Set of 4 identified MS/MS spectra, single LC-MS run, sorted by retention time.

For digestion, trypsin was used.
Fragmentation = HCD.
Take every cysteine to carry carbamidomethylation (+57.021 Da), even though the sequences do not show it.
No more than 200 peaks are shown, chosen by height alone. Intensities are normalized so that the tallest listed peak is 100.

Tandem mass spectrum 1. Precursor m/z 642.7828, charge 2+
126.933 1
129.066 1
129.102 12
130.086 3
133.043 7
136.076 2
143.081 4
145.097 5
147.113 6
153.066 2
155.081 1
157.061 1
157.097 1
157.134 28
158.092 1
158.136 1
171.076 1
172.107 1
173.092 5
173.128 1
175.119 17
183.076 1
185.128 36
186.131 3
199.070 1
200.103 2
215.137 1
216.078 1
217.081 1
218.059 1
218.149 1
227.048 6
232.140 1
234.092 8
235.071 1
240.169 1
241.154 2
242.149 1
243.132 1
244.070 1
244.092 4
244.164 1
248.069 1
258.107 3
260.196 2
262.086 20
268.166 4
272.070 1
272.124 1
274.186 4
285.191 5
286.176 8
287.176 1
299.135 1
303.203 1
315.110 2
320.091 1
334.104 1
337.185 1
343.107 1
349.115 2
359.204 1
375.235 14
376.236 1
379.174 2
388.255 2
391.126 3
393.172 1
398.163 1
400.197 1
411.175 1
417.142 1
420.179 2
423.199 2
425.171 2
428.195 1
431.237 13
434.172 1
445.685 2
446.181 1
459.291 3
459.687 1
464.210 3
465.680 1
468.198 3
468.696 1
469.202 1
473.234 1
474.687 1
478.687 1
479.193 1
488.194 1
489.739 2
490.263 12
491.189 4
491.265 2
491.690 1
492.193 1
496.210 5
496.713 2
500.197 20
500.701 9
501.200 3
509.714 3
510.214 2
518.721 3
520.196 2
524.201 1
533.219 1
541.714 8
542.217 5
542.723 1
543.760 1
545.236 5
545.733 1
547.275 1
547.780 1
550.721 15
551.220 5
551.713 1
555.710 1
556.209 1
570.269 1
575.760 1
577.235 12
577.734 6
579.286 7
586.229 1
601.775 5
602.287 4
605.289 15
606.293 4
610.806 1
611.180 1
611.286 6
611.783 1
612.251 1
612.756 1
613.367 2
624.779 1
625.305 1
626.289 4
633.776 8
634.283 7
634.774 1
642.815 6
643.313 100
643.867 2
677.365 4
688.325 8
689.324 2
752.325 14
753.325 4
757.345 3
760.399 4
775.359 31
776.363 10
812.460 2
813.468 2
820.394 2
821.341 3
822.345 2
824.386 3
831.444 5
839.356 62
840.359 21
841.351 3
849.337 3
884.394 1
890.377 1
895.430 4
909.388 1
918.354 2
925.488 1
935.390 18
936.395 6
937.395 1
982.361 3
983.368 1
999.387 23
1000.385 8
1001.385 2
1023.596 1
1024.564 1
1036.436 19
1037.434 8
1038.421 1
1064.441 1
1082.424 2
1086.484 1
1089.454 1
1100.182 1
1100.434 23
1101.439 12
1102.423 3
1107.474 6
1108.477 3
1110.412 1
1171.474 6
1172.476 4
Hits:
#1 LATCSM(ox)DDTVR | 99%
Modified residues: oxidation on M6
Mass error: +1.9 ppm
Matched intensity: 64%
Order taken from the database: none
Annotation: 839.356 -> y7 | 185.128 -> b2 | 775.359 -> y7-CH4SO | 157.134 -> a2 | 1100.434 -> y9 | 999.387 -> y8 | 840.359 -> y7 isotope | 262.086 -> int(TC) | 500.197 -> y8²⁺ | 1036.436 -> y9-CH4SO | 935.390 -> y8-CH4SO | 175.119 -> y1 | 605.289 -> y5 | 550.721 -> y9²⁺ | 375.235 -> y3 | 752.325 -> y6 | 490.263 -> y4 | 577.235 -> y10-H2O²⁺ | 1101.439 -> y9 isotope | 776.363 -> y7-CH4SO isotope | 500.701 -> y8²⁺ isotope | 1000.385 -> y8 isotope | 286.176 -> b3 | 633.776 -> precursor-H2O²⁺ | 541.714 -> y9-H2O²⁺ | 1037.434 -> y9-CH4SO isotope | 688.325 -> y6-CH4SO | 234.092 -> int(TC-CO) | 133.043 -> imm C(cam) | 634.283 -> precursor-H2O²⁺ isotope | 1171.474 -> y10 | 1107.474 -> y10-CH4SO | 936.395 -> y8-CH4SO isotope | 577.734 -> y10-H2O²⁺ isotope | 173.092 -> int(AT) | 551.220 -> y9²⁺ isotope | 542.217 -> y9-H2O²⁺ isotope | 145.097 -> int(AT-CO) | 491.189 -> y8-H2O²⁺ | 268.166 -> b3-H2O | 274.186 -> y2 | 753.325 -> y6 isotope | 1172.476 -> y10 isotope | 606.293 -> y5 isotope | 468.198 -> y8-CH4SO²⁺ | 821.341 -> y7-H2O | 518.721 -> y9-CH4SO²⁺ | 501.200 -> y8²⁺ 2nd isotope | 982.361 -> y8-NH3 | 1108.477 -> y10-CH4SO isotope | 186.131 -> b2 isotope | 349.115 -> int(TCS) | 689.324 -> y6-CH4SO isotope | 420.179 -> y7²⁺ | 491.265 -> y4 isotope | 1082.424 -> y9-H2O | 1001.385 -> y8 2nd isotope | 822.345 -> y7-H2O isotope | 158.136 -> a2 isotope | 248.069 -> int(CS) | 542.723 -> y9-H2O²⁺ 2nd isotope | 376.236 -> y3 isotope | 491.690 -> y8-H2O²⁺ isotope | 411.175 -> y7-H2O²⁺ | 469.202 -> y8-CH4SO²⁺ 2nd isotope | 983.368 -> y8-NH3 isotope | 468.696 -> y8-CH4SO²⁺ isotope | 937.395 -> y8-CH4SO 2nd isotope | 158.092 -> y1-NH3 | 428.195 -> b4-H2O | 155.081 -> int(AT-H2O) | 473.234 -> y4-NH3 | 492.193 -> y8-H2O²⁺ 2nd isotope | 199.070 -> int(DT-H2O) | 217.081 -> int(DT)

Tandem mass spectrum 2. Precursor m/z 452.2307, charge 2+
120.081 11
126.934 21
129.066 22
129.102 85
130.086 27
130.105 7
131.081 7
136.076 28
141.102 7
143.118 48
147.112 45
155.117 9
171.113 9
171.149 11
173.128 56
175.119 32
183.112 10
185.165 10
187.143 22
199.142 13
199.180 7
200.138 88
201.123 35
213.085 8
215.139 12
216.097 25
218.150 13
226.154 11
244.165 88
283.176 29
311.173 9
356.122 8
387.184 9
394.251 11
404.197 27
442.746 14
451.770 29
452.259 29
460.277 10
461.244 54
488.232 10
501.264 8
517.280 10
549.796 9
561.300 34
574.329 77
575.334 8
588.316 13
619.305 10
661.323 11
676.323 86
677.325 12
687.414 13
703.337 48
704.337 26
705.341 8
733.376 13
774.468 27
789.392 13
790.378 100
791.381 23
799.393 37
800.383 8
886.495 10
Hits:
#1 ISDAICPK | 90%
Modified residues: only the fixed ones
Mass error: -7.0 ppm
Matched intensity: 39%
Order taken from the database: none
Annotation: 790.378 -> y7 | 244.165 -> y2 | 129.102 -> y1-H2O | 173.128 -> a2 | 703.337 -> y6 | 147.112 -> y1 | 201.123 -> b2 | 404.197 -> y3 | 130.086 -> y1-NH3 | 704.337 -> y6 isotope | 791.381 -> y7 isotope | 588.316 -> y5 | 226.154 -> y2-H2O | 517.280 -> y4 | 183.112 -> b2-H2O | 387.184 -> b4 | 705.341 -> y6 2nd isotope | 130.105 -> y1-H2O isotope

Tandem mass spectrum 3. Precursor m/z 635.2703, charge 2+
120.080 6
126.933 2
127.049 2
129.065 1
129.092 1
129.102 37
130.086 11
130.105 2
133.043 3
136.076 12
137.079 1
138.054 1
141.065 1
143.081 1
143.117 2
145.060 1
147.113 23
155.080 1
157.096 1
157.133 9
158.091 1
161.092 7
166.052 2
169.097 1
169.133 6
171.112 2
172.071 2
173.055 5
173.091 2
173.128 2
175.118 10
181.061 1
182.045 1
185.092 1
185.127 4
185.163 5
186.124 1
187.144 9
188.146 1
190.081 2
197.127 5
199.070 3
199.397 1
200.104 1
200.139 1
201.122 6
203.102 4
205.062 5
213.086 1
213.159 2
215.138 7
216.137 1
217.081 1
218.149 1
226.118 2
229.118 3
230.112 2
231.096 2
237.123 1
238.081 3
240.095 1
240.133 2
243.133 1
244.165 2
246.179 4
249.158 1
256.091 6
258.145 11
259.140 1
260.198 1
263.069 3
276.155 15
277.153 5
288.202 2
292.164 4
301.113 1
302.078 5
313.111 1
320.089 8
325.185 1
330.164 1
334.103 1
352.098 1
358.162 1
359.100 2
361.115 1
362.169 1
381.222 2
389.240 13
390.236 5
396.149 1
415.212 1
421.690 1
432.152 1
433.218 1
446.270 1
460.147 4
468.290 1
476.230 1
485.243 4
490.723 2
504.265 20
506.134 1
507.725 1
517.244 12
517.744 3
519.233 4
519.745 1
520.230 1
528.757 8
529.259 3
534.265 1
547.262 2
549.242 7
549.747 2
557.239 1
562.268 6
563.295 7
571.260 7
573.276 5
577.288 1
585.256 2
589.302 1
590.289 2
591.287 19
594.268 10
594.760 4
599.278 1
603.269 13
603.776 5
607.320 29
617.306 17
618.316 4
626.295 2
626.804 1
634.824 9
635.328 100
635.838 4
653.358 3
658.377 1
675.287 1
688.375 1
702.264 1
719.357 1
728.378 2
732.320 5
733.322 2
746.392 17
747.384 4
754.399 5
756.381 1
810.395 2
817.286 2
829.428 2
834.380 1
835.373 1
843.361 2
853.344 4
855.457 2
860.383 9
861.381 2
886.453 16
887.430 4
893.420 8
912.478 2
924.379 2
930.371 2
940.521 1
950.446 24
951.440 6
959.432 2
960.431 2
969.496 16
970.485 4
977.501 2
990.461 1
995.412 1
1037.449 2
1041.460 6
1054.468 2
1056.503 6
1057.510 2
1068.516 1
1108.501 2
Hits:
#1 GDM(ox)GM(ox)EIDIEK | 99%
Modified residues: oxidation on M3 and oxidation on M5
Mass error: -0.3 ppm
Matched intensity: 32%
Order taken from the database: G1-D2, E6-I7
Annotation: 129.102 -> y1-H2O | 950.446 -> y8 | 147.113 -> y1 | 504.265 -> y4 | 746.392 -> y6 | 886.453 -> y8-CH4SO | 276.155 -> y2 | 603.269 -> precursor-CH4SO²⁺ | 389.240 -> y3 | 517.244 -> y9-CH4SO²⁺ | 258.145 -> y2-H2O | 130.086 -> y1-NH3 | 893.420 -> y7 | 320.089 -> b3 | 549.242 -> y9²⁺ | 256.091 -> b3-CH4SO | 603.776 -> precursor-CH4SO²⁺ isotope | 173.055 -> b2 | 302.078 -> b3-H2O | 460.147 -> b5-CH4SO | 517.744 -> y9-CH4SO²⁺ isotope | 829.428 -> y7-CH4SO | 728.378 -> y6-H2O | 359.100 -> b4-H2O | 549.747 -> y9²⁺ isotope | 130.105 -> y1-H2O isotope | 352.098 -> int(M(ox)GM(ox)) | 145.060 -> a2 | 334.103 -> int(GM(ox)E) | 313.111 -> b4-CH4SO | 358.162 -> int(EID) | 506.134 -> b5-H2O

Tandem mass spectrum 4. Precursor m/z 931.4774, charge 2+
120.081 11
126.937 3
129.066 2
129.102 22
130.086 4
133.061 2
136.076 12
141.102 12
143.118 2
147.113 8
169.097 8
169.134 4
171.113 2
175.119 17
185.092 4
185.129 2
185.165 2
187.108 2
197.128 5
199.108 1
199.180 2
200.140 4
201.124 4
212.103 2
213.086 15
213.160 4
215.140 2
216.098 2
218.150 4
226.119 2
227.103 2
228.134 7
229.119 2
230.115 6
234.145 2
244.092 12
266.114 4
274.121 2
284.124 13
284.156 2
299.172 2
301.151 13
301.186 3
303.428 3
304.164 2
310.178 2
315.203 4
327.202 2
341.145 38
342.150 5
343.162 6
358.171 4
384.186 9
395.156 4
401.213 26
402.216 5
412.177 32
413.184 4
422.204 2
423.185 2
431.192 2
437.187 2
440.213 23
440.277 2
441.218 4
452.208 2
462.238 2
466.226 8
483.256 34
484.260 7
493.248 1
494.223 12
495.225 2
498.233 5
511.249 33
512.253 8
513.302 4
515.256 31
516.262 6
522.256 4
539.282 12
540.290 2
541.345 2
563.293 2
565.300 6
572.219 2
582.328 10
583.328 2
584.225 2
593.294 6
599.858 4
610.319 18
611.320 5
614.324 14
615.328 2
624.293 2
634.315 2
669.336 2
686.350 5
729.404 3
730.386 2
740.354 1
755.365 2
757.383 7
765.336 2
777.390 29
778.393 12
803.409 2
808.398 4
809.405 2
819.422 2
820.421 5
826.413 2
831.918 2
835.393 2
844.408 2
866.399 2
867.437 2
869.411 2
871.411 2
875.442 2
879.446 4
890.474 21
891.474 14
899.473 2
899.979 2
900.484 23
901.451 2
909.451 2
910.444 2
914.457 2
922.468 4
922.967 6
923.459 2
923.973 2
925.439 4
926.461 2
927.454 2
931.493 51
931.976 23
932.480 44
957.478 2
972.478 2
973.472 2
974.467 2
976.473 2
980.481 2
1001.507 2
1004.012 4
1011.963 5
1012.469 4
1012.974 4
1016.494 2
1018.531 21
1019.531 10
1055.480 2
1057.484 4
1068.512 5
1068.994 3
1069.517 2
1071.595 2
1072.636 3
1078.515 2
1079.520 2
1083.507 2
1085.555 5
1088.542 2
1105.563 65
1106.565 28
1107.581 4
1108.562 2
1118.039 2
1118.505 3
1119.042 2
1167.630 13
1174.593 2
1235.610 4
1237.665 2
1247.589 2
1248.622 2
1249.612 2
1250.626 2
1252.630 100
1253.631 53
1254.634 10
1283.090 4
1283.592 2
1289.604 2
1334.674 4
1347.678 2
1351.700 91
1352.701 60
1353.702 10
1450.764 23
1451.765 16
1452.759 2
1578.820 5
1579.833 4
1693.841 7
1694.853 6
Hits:
#1 APDQVVFSQLYVNPER | 99%
Modified residues: none
Mass error: +1.7 ppm
Matched intensity: 71%
Order taken from the database: A1-P2
Annotation: 1252.630 -> y10 | 1351.700 -> y11 | 1105.563 -> y9 | 1352.701 -> y11 isotope | 1253.631 -> y10 isotope | 341.145 -> int(PDQ) | 483.256 -> a5 | 511.249 -> b5 | 412.177 -> b4 | 515.256 -> y4 | 777.390 -> y6 | 1106.565 -> y9 isotope | 401.213 -> y3 | 1450.764 -> y12 | 440.213 -> int(PDQV) | 890.474 -> y7 | 1018.531 -> y8 | 610.319 -> b6 | 175.119 -> y1 | 1451.765 -> y12 isotope | 213.086 -> int(PD) | 614.324 -> y5 | 891.474 -> y7 isotope | 284.124 -> b3 | 136.076 -> imm Y | 494.223 -> b5-NH3 | 141.102 -> a2 | 244.092 -> int(DQ) | 778.393 -> y6 isotope | 539.282 -> int(PDQVV) | 120.081 -> imm F | 1353.702 -> y11 2nd isotope | 1019.531 -> y8 isotope | 1254.634 -> y10 2nd isotope | 582.328 -> a6 | 384.186 -> y3-NH3 | 169.097 -> b2 | 512.253 -> b5 isotope | 228.134 -> int(QV) | 484.260 -> a5 isotope | 757.383 -> b7 | 1693.841 -> y14 | 593.294 -> b6-NH3 | 343.162 -> int(DQV) | 516.262 -> y4 isotope | 1694.853 -> y14 isotope | 922.967 -> precursor-NH3²⁺ | 611.320 -> b6 isotope | 1578.820 -> y13 | 342.150 -> int(PDQ) isotope | 402.216 -> y3 isotope | 686.350 -> int(PDQVVF) | 498.233 -> y4-NH3 | 1085.555 -> b10 | 413.184 -> b4 isotope | 1579.833 -> y13 isotope | 922.468 -> precursor-H2O²⁺ | 1334.674 -> y11-NH3 | 1235.610 -> y10-NH3 | 185.092 -> int(PD-CO) | 441.218 -> int(PDQV) isotope | 395.156 -> b4-NH3 | 266.114 -> b3-H2O | 200.140 -> int(QV-CO) | 227.103 -> int(PE) | 540.290 -> int(PDQVV) isotope | 327.202 -> int(QVV) | 826.413 -> b8-H2O | 216.098 -> int(SQ) | 1088.542 -> y9-NH3 | 1452.759 -> y12 2nd isotope | 1347.678 -> b12 | 972.478 -> b9 | 212.103 -> int(NP) | 583.328 -> a6 isotope | 1001.507 -> y8-NH3 | 462.238 -> int(VFSQ) | 615.328 -> y5 isotope | 1248.622 -> b11 | 304.164 -> y2 | 495.225 -> b5-NH3 isotope | 199.108 -> int(PE-CO) | 740.354 -> b7-NH3